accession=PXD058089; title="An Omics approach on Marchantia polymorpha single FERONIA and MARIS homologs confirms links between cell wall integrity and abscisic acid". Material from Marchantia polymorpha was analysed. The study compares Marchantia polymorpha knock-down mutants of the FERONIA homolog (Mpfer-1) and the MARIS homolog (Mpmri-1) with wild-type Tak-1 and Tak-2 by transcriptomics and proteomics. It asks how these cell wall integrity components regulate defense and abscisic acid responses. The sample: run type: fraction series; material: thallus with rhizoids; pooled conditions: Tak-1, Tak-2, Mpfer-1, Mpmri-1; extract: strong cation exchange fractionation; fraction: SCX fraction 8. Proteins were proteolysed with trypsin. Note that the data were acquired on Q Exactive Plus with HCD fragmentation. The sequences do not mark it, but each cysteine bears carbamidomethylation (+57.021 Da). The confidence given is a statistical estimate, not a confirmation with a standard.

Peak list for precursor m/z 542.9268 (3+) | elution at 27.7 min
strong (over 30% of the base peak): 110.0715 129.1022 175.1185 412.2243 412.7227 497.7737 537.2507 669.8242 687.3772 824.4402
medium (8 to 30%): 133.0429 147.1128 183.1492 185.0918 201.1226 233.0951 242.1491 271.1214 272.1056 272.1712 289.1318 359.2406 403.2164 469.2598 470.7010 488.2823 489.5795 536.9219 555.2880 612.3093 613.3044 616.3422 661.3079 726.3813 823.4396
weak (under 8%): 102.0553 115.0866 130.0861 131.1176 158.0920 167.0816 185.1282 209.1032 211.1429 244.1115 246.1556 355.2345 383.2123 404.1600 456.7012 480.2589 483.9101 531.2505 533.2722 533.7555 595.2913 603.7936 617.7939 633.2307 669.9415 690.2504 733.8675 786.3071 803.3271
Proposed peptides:
* CKDNN(deam)GIHAQEALR, 98%
Modified residues: deamidation on N5; Chemical formula: C65H107N23O24S; Monoisotopic mass: 1625.7580 Da; Precursor error: +0.3 ppm; Matched intensity: 64%; Backbone bonds with an ion: 12 of 13; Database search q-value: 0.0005; Neutral mass: 1625.759 Da
What each peak is: E immonium at 102.0553; H immonium at 110.0715; a1 at 133.0429; y1-NH3 at 158.0920; y1 at 175.1185; internal AL at 185.1282; internal HA at 209.1032; b2-H2O at 271.1214; b2-NH3 at 272.1056; b2 at 289.1318; y3 at 359.2406; b3 at 404.1600; y7(2+) at 412.7227; y8(2+) at 469.2598; b8(2+) at 470.7010; y4 at 488.2823; y13(3+) at 489.5795; y9(2+) at 497.7737; parent-H2O(3+) at 536.9219; parent-NH3(3+) at 537.2507; y10(2+) at 555.2880; y11-NH3(2+) at 603.7936; y11(2+) at 612.3093; y5 at 616.3422; b5 at 633.2307; y12-NH3(2+) at 661.3079; y12(2+) at 669.8242; y6 at 687.3772; b6 at 690.2504; y13(2+) at 733.8675; b7-NH3 at 786.3071; b7 at 803.3271; y7 at 824.4402